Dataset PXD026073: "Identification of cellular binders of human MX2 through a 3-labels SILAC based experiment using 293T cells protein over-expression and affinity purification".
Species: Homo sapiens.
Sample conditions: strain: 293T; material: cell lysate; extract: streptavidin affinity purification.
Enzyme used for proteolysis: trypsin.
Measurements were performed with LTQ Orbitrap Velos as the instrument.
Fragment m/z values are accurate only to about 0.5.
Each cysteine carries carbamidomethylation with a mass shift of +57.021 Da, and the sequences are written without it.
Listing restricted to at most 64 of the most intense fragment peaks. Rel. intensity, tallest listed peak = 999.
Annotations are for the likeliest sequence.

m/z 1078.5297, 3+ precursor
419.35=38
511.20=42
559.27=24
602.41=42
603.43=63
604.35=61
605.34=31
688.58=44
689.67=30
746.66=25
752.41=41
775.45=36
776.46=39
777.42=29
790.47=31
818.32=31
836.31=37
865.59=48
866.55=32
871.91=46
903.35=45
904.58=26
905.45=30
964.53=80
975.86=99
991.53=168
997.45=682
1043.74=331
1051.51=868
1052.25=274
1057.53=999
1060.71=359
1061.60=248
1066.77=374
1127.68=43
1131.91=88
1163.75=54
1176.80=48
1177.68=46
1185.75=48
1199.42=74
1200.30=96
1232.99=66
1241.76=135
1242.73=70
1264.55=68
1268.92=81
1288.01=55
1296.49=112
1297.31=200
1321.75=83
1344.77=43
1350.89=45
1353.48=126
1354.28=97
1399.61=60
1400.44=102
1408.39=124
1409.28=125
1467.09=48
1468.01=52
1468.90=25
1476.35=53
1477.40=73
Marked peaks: {"y3+": 419.35, "b5-H2O+": 511.20, "b13++": 746.66, "y6+": 752.41, "b8-H2O+": 818.32, "b8+": 836.31, "y7+": 865.59, "y7+ isotope": 866.55, "y14++": 871.91, "y25-H2O+++ or y25-NH3+++": 991.53, "b17++ or y25+++": 997.45, "a10+": 1057.53, "y9+": 1127.68, "y18++": 1131.91, "y10+ or b21++": 1241.76, "y21++": 1296.49, "b23++": 1350.89, "y22++": 1353.48, "b24++": 1408.39, "b25++": 1476.35}
Peptide candidates:
* EDGNILGHK[Label:13C(6)15N(2)]LEYNYNSHNVYIM[Oxidation]ADK[Label:13C(6)15N(2)]QK[Label:13C(6)15N(2)] (99%)
Calculated mass: 3232.5674 Da
Mass error: -0.0 ppm
Matched intensity: 38%
Bonds covered: 11 of 26
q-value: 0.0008
Species: Aequorea victoria
Observed mass: 3232.567 Da
Order taken from the database: E1-I5, G7-H8, L10-N13, Y14-N18, V19-Y20, M22-A23, Q26-K27